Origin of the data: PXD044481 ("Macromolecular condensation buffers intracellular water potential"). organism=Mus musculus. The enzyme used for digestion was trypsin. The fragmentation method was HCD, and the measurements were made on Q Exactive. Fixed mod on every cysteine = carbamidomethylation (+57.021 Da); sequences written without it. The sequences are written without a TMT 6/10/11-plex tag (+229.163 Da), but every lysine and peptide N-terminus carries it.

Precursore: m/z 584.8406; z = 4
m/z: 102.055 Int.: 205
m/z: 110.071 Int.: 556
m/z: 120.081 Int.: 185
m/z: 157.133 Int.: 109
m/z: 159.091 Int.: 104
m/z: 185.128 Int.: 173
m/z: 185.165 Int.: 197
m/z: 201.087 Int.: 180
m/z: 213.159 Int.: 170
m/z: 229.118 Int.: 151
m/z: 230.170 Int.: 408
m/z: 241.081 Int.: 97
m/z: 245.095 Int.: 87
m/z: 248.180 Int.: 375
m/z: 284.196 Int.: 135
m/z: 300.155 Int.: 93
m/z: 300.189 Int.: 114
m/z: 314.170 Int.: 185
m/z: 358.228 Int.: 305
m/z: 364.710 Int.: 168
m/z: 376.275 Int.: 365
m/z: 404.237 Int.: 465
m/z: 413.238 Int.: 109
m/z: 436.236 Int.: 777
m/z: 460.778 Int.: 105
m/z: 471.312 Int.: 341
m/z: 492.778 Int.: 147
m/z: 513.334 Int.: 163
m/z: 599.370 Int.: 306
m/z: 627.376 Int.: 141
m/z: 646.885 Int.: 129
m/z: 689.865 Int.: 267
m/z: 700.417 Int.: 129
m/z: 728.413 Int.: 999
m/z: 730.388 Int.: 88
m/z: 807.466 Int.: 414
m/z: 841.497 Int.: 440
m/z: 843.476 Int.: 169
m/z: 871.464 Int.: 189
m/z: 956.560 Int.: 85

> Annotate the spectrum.
ion	m/z
b4	728.413
y5++	436.236
imm H	110.071
y5-CH4SO++	404.237
b5	841.497
y5-CH4SO	807.466
tag ion	230.170
y1	376.275
b2	471.312
b3	599.370
b1	358.228
imm E	102.055
internal-LV-CO	185.165
y5	871.464
internal-EAI	314.170
internal-EA	201.087
internal-AI	185.128
internal-LV	213.159
y2	513.334
internal-VE	229.118
y6++	492.778
y3	627.376
internal-AIV	284.196
a4	700.417
internal-LVEA	413.238
internal-AI-CO	157.133
y6-CH4SO++	460.778
internal-VEA	300.155
internal-PM[Oxidation]	245.095

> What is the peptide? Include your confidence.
{"QIQELVEAIVLPM[Oxidation]NHK": "99%"}

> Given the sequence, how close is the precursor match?
Taking 584.8408 as the calculated m/z, the error equals -0.3 ppm.

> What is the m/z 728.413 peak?
m/z 728.413 is labelled b4, which refers to the first 4 residues (QIQE), charge 1+.

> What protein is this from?
26S proteasome regulatory subunit 6A (Psmc3, O88685), residues 197 to 212.